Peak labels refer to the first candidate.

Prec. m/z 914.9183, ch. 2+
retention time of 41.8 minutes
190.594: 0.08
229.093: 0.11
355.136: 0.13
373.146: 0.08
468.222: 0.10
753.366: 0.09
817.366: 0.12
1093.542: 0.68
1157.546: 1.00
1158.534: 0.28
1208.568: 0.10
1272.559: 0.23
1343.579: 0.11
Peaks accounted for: y6 at 817.37 | y10 at 1157.55 | y11 +D at 1272.56 | y12 +A at 1343.58 | b2 +NN at 229.09 | b4 +GS at 373.15 | y6-CH4SO at 753.37 | y10-CH4SO at 1093.54 | y11-CH4SO at 1208.57 | b4-H2O at 355.14 | b5-H2O at 468.22
Best candidate: NNGSLADPGSVAYM[+15.9949]FNR (prob. 90%)
Formula: C77H117N23O27S
Calculated mass: 1827.8210 Da
Precursor mass error: +0.6 ppm
Share of listed intensity explained: 89%
Backbone bonds with an ion: 6 of 16
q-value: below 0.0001
Protein: Probable transcriptional regulatory protein RAM_27020 (RAM_27020, A0A9R0P080)
Protein positions: 123-139

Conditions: Origin (species): Amycolatopsis mediterranei S699. Conditions of this sample: material: cells. Cleavage enzyme: trypsin. Spectra were acquired on Q Exactive.